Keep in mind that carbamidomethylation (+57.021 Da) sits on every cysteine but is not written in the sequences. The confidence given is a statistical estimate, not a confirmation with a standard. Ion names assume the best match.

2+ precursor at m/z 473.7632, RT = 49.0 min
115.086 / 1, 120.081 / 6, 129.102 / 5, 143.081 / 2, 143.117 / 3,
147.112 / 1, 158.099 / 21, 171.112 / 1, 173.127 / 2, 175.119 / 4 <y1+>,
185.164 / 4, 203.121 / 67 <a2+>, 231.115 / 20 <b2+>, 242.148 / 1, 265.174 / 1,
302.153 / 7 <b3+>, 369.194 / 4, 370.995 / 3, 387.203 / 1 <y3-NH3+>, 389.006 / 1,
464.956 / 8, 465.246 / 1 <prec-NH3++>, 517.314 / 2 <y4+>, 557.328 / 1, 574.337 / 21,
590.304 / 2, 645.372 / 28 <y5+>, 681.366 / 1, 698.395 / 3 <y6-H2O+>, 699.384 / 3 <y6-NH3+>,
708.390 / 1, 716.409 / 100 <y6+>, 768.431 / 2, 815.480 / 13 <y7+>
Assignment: MVAQLTQR - highly likely, 90%
Molecular formula: C39H71N13O12S | Precursor mass error: +5.6 ppm | Bonds covered: 5 of 7 | Organism: Homo sapiens

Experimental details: The material is from Homo sapiens. Fragmentation technique: HCD.